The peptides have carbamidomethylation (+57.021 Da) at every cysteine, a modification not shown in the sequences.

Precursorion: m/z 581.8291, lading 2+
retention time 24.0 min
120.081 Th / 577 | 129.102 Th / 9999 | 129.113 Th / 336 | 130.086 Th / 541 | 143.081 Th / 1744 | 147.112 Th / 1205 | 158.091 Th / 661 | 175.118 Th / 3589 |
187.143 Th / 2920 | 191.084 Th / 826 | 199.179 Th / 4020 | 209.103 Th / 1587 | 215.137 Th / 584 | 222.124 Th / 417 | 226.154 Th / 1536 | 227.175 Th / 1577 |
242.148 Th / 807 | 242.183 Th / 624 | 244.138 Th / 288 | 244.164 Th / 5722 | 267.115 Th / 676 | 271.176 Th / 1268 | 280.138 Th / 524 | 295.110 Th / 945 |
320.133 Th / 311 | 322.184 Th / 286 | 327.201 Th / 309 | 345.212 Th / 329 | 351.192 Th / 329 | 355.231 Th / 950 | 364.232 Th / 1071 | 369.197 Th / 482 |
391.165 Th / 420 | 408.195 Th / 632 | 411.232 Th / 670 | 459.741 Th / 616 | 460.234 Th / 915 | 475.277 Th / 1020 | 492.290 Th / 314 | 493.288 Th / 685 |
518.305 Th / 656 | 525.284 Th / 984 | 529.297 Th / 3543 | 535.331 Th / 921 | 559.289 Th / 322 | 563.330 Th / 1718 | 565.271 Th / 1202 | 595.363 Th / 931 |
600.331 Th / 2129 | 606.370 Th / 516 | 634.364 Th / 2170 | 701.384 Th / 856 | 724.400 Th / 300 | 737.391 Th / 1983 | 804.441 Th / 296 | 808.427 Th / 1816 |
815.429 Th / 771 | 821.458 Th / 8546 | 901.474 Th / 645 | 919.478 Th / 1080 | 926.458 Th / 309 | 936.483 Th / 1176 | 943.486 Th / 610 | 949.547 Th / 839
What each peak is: 147.112 is y1 +K, 244.164 is y2 +P, 345.212 is y3 +T, 529.297 is y5 +PS, 600.331 is y6 +A, 737.391 is y7 +H, 369.197 is y7 2+, 808.427 is y8 +A, 936.483 is y9 +Q, 525.284 is y10 2+ +L, 227.175 is b2 +LL, 355.231 is b3 +Q, 563.330 is b5 +AH, 634.364 is b6 +A, 129.102 is y1-H2O, 130.086 is y1-NH3, 226.154 is y2-H2O, 327.201 is y3-H2O, 459.741 is y9-H2O 2+, 460.234 is y9-NH3 2+, 901.474 is b9-H2O, 199.179 is a2, 535.331 is a5, 606.370 is a6, 280.138 is int(AHA), 408.195 is int(QAHA)
Peptide candidates: {"LLQAHAPSTPK": "firm"}
PTMs: none
Elemental formula: C52H87N15O15
Monoisotopic mass: 1161.6506 Da
Precursor error: -6.0 ppm
Backbone bonds with an ion: 9 of 10
Source protein: Tyrosyl-DNA phosphodiesterase 1 (Tdp1, Q8BJ37)
Residues: 379-389
Protein's organism: Mus musculus
Order taken from the database: P7-S8

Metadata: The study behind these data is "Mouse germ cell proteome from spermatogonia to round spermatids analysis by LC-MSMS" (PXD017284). This one is from Mus musculus. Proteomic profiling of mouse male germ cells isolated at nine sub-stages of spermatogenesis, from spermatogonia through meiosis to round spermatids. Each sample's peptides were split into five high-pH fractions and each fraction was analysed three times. Recorded for this sample: material: male germ cells; fraction: fraction 4. The digesting enzyme was trypsin. The fragmentation method was HCD, and the measurements were made on Q Exactive HF.